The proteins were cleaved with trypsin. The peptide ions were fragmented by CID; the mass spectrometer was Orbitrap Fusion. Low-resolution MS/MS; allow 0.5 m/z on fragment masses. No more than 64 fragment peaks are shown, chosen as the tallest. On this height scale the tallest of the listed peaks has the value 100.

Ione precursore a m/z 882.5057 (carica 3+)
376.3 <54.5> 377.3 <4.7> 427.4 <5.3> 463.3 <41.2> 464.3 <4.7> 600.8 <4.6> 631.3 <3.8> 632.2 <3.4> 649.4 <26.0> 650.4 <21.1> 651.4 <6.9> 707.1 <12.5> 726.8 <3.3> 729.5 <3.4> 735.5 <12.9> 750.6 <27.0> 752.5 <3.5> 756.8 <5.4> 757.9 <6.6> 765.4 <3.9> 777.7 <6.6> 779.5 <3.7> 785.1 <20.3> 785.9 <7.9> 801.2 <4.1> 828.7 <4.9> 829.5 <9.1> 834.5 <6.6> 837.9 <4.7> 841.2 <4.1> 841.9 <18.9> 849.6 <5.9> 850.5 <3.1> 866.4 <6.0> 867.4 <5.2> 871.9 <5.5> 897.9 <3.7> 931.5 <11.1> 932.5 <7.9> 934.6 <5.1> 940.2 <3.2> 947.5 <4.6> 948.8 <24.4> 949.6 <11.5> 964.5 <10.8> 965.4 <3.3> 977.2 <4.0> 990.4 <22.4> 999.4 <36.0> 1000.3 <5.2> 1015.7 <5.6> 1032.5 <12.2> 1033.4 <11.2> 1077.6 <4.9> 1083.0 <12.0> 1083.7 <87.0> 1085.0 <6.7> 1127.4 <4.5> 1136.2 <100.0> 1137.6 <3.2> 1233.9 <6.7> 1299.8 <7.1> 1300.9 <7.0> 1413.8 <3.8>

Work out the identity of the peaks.
y1 = 376.3; y2 = 463.3; y3 = 649.4; y6 = 964.5; y7 = 1077.6; b5 = 729.5; b7 = 931.5; b8 = 1032.5; b10++ = 600.8; b11 = 1299.8; b12++ = 707.1; b13++ = 735.5; b14++ = 785.1; b15++ = 841.9; b17++ = 948.8; b18++ = 999.4; y3-H2O = 631.3; y6-NH3 = 947.5; b19-H2O++ = 1083.0; y12-NH3++ or y4 = 750.6; y1 13C = 377.3; y2 13C = 464.3; b7 13C = 932.5; y6 13C = 965.4; b11 13C = 1300.9

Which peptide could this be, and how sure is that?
{"[TMT6plex]-LSLADAMTPAVIGVIDVTWSK[TMT6plex]": "confident, 99%"}

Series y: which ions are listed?
y1, y2, y3, y6 and y7.